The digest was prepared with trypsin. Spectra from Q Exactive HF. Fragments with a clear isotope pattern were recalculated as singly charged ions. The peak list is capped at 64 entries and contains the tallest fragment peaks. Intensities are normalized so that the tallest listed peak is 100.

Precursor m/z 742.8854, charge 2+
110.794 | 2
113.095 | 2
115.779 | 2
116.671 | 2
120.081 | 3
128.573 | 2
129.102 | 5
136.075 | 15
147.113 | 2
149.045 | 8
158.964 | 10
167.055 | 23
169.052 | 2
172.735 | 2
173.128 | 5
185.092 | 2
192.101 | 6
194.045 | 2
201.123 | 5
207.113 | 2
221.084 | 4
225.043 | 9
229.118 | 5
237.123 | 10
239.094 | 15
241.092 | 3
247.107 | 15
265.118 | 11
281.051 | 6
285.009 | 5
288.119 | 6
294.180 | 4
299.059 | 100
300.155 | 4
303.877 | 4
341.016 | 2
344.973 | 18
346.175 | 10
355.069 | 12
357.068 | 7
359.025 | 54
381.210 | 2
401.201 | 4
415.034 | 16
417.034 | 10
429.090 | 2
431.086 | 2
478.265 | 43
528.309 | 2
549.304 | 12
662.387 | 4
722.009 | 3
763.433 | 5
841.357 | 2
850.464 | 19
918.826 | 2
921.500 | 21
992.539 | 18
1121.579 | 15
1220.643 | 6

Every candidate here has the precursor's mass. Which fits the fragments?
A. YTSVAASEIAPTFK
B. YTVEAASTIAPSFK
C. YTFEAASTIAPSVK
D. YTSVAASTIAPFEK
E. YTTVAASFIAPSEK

YTVEAASTIAPSFK, choice B. The matched b and y ions number 4 for A, 13 for B, 3 for C, 3 for D and 3 for E.

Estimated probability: 0.99
Matched peaks:
  147.113 y1
  294.180 y2
  381.210 y3
  478.265 y4
  549.304 y5
  662.387 y6
  763.433 y7
  850.464 y8
  921.500 y9
  992.539 y10
  1121.579 y11
  1220.643 y12
  265.118 b2
  129.102 y1-18
  247.107 b2-18
  346.175 b3-18
  237.123 a2
  300.155 internal VEA
  401.201 internal TVEA
  120.081 Imm-F
  136.075 Imm-Y